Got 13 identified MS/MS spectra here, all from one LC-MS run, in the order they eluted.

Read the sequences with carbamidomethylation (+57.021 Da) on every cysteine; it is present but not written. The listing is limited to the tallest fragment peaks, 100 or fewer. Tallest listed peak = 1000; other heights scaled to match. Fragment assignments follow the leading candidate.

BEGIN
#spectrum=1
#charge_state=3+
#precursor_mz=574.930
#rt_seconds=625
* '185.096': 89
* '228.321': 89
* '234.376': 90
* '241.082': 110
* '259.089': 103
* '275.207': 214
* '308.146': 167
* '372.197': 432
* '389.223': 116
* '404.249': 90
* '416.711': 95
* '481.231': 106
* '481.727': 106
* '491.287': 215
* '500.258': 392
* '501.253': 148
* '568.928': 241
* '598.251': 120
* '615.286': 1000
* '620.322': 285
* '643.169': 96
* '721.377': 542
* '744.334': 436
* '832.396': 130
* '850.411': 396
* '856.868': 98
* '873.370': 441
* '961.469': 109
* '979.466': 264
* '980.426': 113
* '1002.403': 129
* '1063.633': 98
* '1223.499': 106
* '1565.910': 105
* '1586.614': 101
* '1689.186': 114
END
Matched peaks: y2 at 275.207 | b6++ at 308.146 | b4 at 372.197 | y3 at 404.249 | y7-H2O++ at 416.711 | y8-H2O++ at 481.231 | y8-NH3++ at 481.727 | y4 at 491.287 | b5 at 500.258 | prec-H2O+++ at 568.928 | b6-NH3 at 598.251 | b6 at 615.286 | y5 at 620.322 | y6 at 721.377 | b7 at 744.334 | y7-H2O at 832.396 | y7 at 850.411 | b8 at 873.370 | y8 at 979.466 | b9 at 1002.403
Match: RSGAQDEEETESEKK
Confidence: very strong, 99%
PTMs: none

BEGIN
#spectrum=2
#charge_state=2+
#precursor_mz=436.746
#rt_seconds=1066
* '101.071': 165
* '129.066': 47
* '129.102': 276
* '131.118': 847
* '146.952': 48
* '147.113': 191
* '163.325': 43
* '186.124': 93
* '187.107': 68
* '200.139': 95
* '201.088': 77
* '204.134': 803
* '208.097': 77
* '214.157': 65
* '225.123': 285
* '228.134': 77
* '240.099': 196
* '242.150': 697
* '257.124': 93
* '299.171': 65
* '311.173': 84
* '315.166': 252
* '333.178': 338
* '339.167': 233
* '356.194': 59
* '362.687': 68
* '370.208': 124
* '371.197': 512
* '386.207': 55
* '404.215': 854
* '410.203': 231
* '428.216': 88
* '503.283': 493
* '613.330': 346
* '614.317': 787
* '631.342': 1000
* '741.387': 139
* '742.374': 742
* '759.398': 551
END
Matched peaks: immonium Q at 101.071 | y1-H2O at 129.102 | y1 at 147.113 | y2-H2O at 186.124 | y2-NH3 at 187.107 | int(QV-CO) at 200.139 | int(AE) at 201.088 | y2 at 204.134 | a2 at 214.157 | b2-NH3 at 225.123 | int(QV) at 228.134 | b2 at 242.150 | int(QQ) at 257.124 | int(QVA) at 299.171 | y3-H2O at 315.166 | y3 at 333.178 | int(QQV) at 356.194 | b3 at 370.208 | y7-H2O++ at 371.197 | y4-H2O at 386.207 | y4 at 404.215 | int(QVAE) at 428.216 | y5 at 503.283 | y6-H2O at 613.330 | y6-NH3 at 614.317 | y6 at 631.342 | y7-H2O at 741.387 | y7-NH3 at 742.374 | y7 at 759.398
Match: IQQVAEGK
Confidence: very strong, 99%
PTMs: none

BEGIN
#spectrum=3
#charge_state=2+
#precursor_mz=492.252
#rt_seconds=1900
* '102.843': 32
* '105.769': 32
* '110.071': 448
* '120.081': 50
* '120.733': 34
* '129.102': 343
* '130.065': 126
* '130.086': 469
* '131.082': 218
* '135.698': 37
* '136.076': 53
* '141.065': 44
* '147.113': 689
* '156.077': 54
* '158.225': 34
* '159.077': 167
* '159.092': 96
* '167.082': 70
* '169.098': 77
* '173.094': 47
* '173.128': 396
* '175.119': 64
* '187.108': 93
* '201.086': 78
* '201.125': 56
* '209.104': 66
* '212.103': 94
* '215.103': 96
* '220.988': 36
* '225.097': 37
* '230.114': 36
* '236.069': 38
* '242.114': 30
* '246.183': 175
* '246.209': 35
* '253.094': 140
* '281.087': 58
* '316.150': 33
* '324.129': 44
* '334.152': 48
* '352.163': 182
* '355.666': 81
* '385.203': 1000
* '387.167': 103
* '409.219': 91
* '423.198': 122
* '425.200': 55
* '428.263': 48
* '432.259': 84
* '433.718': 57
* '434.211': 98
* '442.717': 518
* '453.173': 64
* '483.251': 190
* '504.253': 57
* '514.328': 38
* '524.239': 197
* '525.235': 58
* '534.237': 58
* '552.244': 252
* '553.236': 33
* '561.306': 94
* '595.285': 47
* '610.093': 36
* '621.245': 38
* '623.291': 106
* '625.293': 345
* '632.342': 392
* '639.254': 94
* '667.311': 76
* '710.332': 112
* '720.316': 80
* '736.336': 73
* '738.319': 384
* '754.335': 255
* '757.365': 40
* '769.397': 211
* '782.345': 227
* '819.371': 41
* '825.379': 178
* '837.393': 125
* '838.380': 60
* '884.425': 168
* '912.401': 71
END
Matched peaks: immonium H at 110.071 | y1-H2O at 129.102 | y1-NH3 at 130.086 | y1 at 147.113 | immonium W at 159.092 | a2 at 187.108 | int(AE) at 201.086 | int(HA) at 209.104 | b4++ at 212.103 | b2 at 215.103 | int(DH-CO) at 225.097 | y2 at 246.183 | int(DH) at 253.094 | int(DHA) at 324.129 | b3-H2O at 334.152 | b3 at 352.163 | y6++ at 385.203 | int(AEW) at 387.167 | b4 at 423.198 | y3 at 432.259 | y7-H2O++ at 433.718 | y7-NH3++ at 434.211 | y7++ at 442.717 | int(DHAE) at 453.173 | prec-H2O++ at 483.251 | b5-H2O at 534.237 | b5 at 552.244 | y4 at 561.306 | y5 at 632.342 | b6-H2O at 720.316 | b6 at 738.319 | y6 at 769.397 | b7-H2O at 819.371 | b7 at 837.393 | y7 at 884.425
Match: VDHAEWVK
Confidence: very strong, 99%
PTMs: none

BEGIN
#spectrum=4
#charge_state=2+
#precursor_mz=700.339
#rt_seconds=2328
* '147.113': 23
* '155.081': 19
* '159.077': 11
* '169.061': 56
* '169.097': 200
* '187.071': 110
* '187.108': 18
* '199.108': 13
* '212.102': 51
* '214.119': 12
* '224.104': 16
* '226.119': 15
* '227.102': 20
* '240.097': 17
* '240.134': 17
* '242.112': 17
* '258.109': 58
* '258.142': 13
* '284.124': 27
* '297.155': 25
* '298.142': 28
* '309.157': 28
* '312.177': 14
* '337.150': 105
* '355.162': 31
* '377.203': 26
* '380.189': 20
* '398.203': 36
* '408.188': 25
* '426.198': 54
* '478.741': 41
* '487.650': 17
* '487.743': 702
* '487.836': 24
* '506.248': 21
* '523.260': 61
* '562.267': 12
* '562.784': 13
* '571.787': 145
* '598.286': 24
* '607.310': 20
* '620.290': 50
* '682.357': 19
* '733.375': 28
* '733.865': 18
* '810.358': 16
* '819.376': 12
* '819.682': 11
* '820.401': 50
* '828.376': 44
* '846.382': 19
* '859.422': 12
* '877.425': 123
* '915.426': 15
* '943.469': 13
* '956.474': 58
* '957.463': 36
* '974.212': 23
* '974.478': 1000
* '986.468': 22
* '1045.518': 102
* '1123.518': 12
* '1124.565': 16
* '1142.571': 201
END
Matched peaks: y1 at 147.113 | int(PG) at 155.081 | a2 at 159.077 | b2-H2O at 169.061 | int(AP) at 169.097 | b2 at 187.071 | int(PGS-H2O) at 224.104 | int(GAP) at 226.119 | b3-H2O at 240.097 | int(APA) at 240.134 | int(PGS) at 242.112 | b3 at 258.109 | y2-H2O at 258.142 | int(GAPA) at 297.155 | b4-H2O at 337.150 | b4 at 355.162 | y3 at 377.203 | a5 at 398.203 | b5-H2O at 408.188 | b5 at 426.198 | y9-H2O++ at 478.741 | y9++ at 487.743 | y4 at 506.248 | b7-H2O at 562.267 | y11-H2O++ at 562.784 | y11++ at 571.787 | int(PGSLNE) at 598.286 | y12++ at 607.310 | y5 at 620.290 | y6 at 733.375 | y7 at 820.401 | y8-H2O at 859.422 | y8 at 877.425 | y9-H2O at 956.474 | y9-NH3 at 957.463 | y9 at 974.478 | y10 at 1045.518 | y11-H2O at 1124.565 | y11 at 1142.571
Match: EGAPAPGSLNETEK
Confidence: very strong, 99%
PTMs: none

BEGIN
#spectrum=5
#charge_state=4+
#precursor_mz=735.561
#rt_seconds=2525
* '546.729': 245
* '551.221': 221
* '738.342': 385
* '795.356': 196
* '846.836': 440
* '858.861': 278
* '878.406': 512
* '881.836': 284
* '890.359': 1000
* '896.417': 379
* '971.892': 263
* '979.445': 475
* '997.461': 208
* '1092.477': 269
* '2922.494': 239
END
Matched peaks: y10++ at 546.729 | b7 at 738.342 | b8 at 795.356 | y15++ at 846.836 | b9-H2O at 878.406 | y16-NH3++ at 881.836 | y16++ at 890.359 | b9 at 896.417 | y17++ at 971.892 | b10-H2O at 979.445 | b10 at 997.461 | y10 at 1092.477
Match: GTLDHDVGTTYSDNNEQSGHDM(ox)SDTVK
Confidence: strong, 90%
PTMs: oxidation on M22

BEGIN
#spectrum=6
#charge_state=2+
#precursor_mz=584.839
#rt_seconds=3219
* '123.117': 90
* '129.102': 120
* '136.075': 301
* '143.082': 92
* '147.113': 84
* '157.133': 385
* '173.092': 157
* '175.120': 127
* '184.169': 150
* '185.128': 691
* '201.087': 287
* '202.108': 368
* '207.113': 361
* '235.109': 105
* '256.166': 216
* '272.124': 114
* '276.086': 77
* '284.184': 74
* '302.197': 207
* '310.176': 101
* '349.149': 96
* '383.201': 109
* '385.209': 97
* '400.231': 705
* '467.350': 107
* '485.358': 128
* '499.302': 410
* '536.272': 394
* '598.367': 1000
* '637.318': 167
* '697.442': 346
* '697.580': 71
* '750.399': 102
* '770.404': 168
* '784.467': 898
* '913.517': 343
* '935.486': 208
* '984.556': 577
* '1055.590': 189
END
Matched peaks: int(AA) at 143.082 | a2 at 157.133 | int(AE-CO) at 173.092 | y1 at 175.120 | b2 at 185.128 | int(AE) at 201.087 | b3 at 256.166 | int(AAE) at 272.124 | y3-NH3 at 383.201 | b4 at 385.209 | y3 at 400.231 | y4 at 499.302 | y5 at 598.367 | y6 at 697.442 | y7 at 784.467 | y8 at 913.517 | y9 at 984.556 | y10 at 1055.590
Match: LAAESVVVPQR
Confidence: very strong, 99%
PTMs: none

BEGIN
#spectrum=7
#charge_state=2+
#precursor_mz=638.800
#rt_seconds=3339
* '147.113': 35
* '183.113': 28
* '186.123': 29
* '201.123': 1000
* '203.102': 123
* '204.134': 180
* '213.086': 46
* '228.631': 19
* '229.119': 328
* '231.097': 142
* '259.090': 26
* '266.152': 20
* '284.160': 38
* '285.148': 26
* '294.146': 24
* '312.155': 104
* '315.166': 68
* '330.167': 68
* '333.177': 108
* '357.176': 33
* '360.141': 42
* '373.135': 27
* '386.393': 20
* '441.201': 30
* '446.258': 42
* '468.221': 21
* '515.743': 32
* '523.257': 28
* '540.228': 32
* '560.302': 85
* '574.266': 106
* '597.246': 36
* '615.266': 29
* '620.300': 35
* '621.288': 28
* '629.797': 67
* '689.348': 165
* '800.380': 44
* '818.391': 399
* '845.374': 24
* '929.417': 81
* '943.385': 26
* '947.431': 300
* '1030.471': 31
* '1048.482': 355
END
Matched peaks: y1 at 147.113 | y2-H2O at 186.123 | a2 at 201.123 | int(TE-CO) at 203.102 | y2 at 204.134 | int(TE-H2O) at 213.086 | b2 at 229.119 | int(TE) at 231.097 | b3-H2O at 312.155 | y3-H2O at 315.166 | b3 at 330.167 | y3 at 333.177 | int(ENL) at 357.176 | int(TEE) at 360.141 | int(EEN) at 373.135 | b4-H2O at 441.201 | y4 at 446.258 | y9-H2O++ at 515.743 | y5 at 560.302 | prec-H2O++ at 629.797 | y6 at 689.348 | y7-H2O at 800.380 | y7 at 818.391 | y8-H2O at 929.417 | y8 at 947.431 | y9-H2O at 1030.471 | y9 at 1048.482
Match: DLTEEENLEGK
Confidence: very strong, 99%
PTMs: none

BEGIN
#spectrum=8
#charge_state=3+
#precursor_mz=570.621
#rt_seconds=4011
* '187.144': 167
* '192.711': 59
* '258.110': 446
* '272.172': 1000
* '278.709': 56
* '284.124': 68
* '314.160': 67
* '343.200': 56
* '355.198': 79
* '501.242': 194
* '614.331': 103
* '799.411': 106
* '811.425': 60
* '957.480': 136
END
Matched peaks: b3 at 258.110 | y2 at 272.172 | int(PEG) at 284.124 | y4 at 501.242 | y5 at 614.331 | y7 at 799.411 | y9 at 957.480
Match: AADLPEGVSANAINDPR
Confidence: strong, 90%
PTMs: none

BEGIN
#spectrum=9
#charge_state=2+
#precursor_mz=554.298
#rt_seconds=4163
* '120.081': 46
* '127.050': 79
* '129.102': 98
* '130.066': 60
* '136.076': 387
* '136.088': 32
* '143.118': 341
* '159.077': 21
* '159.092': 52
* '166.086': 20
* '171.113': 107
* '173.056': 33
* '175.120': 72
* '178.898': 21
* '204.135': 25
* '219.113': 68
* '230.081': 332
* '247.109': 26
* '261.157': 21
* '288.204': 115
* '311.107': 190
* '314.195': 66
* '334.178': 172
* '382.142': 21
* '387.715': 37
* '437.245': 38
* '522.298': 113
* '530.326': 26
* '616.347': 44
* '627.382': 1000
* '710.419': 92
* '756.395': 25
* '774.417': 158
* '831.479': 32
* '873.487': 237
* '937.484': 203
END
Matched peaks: immonium Y at 136.076 | a2 at 143.118 | b2 at 171.113 | y1 at 175.120 | y2 at 288.204 | int(YM(ox)) at 311.107 | y5++ at 314.195 | b3 at 334.178 | y6++ at 387.715 | prec-CH4SO++ at 522.298 | y4 at 530.326 | y5 at 627.382 | y6-CH4SO at 710.419 | b7-CH4SO at 756.395 | y6 at 774.417 | y7-CH4SO at 873.487 | y7 at 937.484
Match: AVYM(ox)PLELR
Confidence: very strong, 99%
PTMs: oxidation on M4

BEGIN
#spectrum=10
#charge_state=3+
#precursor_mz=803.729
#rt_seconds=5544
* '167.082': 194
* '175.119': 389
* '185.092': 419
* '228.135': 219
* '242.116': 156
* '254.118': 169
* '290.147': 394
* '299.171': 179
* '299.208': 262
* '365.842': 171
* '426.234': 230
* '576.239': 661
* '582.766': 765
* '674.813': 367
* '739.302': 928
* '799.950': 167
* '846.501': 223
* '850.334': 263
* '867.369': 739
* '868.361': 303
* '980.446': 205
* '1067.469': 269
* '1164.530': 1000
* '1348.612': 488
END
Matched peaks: int(SP-H2O) at 167.082 | y1 at 175.119 | int(SP) at 185.092 | b3 at 228.135 | int(GSP) at 242.116 | y2 at 290.147 | int(GAVA) at 299.171 | int(PSIQ) at 426.234 | y5 at 576.239 | y10++ at 582.766 | y12++ at 674.813 | y6 at 739.302 | y7-NH3 at 850.334 | y7 at 867.369 | y8 at 980.446 | y9 at 1067.469 | y10 at 1164.530 | y12 at 1348.612
Match: VGAVATSLFAGSPSPSIQYGNDDR
Confidence: strong, 90%
PTMs: none

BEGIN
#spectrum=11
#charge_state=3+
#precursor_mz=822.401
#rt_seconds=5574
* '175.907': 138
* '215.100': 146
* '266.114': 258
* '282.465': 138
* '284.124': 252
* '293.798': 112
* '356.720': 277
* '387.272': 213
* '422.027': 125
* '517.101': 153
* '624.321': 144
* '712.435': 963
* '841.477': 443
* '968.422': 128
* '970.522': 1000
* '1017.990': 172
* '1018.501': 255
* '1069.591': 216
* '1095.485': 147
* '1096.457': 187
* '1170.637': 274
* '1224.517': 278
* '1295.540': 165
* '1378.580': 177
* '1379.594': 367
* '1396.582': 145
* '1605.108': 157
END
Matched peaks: b2 at 215.100 | b3-H2O at 284.124 | y6++ at 356.720 | y3 at 387.272 | y6 at 712.435 | y7 at 841.477 | y8 at 970.522 | y19++ at 1017.990 | y9 at 1069.591 | b11 at 1095.485 | y10 at 1170.637 | b12 at 1224.517 | b13 at 1295.540 | b14-H2O at 1378.580 | b14-NH3 at 1379.594 | b14 at 1396.582
Match: (ac)-ATSEGAGDHVQEATVEEPLDLVR
Confidence: strong, 90%
PTMs: acetylation on the N-terminus

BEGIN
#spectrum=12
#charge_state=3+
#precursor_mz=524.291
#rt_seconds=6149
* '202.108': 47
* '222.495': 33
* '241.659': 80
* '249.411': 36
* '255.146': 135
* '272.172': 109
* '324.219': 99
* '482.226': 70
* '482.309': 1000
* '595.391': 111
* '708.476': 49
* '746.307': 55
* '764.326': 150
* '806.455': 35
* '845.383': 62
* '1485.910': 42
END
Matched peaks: y4++ at 241.659 | y2-NH3 at 255.146 | y2 at 272.172 | y4 at 482.309 | y5 at 595.391 | y6 at 708.476 | b7-H2O at 746.307 | b7 at 764.326 | b8-H2O at 845.383
Match: QNTFSADVLIPLPR
Confidence: strong, 90%
PTMs: none

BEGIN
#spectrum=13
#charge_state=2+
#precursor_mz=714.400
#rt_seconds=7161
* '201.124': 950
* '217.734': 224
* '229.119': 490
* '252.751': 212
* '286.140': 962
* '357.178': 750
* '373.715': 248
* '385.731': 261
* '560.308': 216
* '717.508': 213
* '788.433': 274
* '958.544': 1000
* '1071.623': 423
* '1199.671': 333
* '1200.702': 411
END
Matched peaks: a2 at 201.124 | b2 at 229.119 | b3 at 286.140 | b4 at 357.178 | y6 at 788.433 | y8 at 958.544 | y9 at 1071.623
Match: DIGAIGIDIWQVK
Confidence: strong, 90%
PTMs: none

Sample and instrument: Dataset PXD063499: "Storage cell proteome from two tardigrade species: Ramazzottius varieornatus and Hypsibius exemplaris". Species listed for the study: Ramazzottius varieornatus and Hypsibius exemplaris. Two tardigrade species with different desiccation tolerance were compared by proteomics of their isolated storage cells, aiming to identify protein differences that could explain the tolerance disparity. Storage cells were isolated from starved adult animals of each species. Sample conditions: material: storage cells; treatment: starved 48 h. enzyme=trypsin. Which instrument and fragmentation? Orbitrap Exploris 480 and HCD.